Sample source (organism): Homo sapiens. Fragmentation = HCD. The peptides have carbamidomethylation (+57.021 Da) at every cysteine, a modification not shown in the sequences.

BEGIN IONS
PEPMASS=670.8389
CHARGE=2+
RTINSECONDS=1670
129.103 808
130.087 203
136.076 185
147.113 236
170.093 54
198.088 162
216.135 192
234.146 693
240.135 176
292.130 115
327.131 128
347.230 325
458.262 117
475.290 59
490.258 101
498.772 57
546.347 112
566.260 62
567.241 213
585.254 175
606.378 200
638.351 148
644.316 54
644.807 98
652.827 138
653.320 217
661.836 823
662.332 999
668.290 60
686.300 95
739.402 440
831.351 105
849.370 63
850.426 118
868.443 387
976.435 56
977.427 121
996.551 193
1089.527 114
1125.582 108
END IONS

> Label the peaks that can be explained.
  147.11 y1 +K
  234.15 y2 +S
  347.23 y3 +L
  475.29 y4 +Q
  638.35 y5 +Y
  739.40 y6 +T
  868.44 y7 +E
  996.55 y8 +K
  498.77 y8 2+
  1125.58 y9 +E
  129.10 y1-H2O
  130.09 y1-NH3
  216.14 y2-H2O
  458.26 y4-NH3
  850.43 y7-H2O
  490.26 y8-NH3 2+
  198.09 b2-H2O
  327.13 b3-H2O
  585.25 b5-NH3
  686.30 b6-NH3
  849.37 b7-NH3
  976.44 b8-H2O
  977.43 b8-NH3
  1089.53 b9-H2O
  661.84 p-H2O 2+
  662.33 p-NH3 2+
  292.13 int. YQ
  136.08 imm(Y)

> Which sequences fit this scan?
QSEKETYQLSK (prob. 0.99)

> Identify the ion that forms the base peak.
mz=662.332; ion=p-NH3 2+; description=the whole peptide after loss of ammonia

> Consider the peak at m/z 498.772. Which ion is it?
The identity of the m/z 498.772 peak is y8 2+: the last 8 residues (KETYQLSK), charge 2+.